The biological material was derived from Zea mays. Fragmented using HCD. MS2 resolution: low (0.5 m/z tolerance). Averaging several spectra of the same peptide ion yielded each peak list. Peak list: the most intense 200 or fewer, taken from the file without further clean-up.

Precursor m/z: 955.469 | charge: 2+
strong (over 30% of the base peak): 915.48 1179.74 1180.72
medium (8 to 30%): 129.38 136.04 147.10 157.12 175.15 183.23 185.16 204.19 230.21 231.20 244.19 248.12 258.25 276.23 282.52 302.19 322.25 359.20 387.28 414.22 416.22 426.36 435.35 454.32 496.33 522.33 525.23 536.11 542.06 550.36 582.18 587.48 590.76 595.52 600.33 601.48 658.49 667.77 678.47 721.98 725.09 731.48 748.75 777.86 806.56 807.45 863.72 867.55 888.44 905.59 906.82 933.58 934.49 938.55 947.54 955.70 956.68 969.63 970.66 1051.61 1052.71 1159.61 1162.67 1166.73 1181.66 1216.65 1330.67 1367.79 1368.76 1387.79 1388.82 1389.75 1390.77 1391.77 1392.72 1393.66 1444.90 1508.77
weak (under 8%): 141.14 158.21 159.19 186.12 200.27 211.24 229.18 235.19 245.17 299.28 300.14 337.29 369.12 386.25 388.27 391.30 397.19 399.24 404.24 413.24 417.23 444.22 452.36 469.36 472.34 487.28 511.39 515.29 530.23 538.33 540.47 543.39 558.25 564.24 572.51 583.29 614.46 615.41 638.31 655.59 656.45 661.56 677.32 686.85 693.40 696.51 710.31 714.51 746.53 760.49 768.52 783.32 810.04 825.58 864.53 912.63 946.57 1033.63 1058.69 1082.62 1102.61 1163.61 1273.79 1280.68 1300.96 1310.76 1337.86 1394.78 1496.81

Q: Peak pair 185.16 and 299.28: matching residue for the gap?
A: For a gap of 114.12, the match is asparagine (N), with residue mass 114.04.

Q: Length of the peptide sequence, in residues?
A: A total of 16 residues.

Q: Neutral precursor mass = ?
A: It comes to 1908.923 Da, via (m/z − 1.00728) × 2.

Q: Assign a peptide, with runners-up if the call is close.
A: AINDEGMPIYQRPFMK
Est. probability: 0.99

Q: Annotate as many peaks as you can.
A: 1179.74 y9; 1180.72 y9 isotope; 678.47 y5; 969.63 y7; 1367.79 y11; 157.12 a2; 1368.76 y11 isotope; 806.56 y6; 600.33 b6; 525.23 b5-H2O; 522.33 y4; 414.22 b4; 970.66 y7 isotope; 136.04 immonium Y; 185.16 b2; 147.10 y1; 542.06 y8^2; 1162.67 y9-NH3; 731.48 b7; 863.72 y14^2; 1388.82 b12; 1389.75 b12 isotope; 1310.76 y10; 397.19 b4-NH3; 1082.62 y8; 386.25 a4; 1163.61 y9-NH3 isotope; 515.29 a5; 299.28 b3; 1496.81 y12; 543.39 b5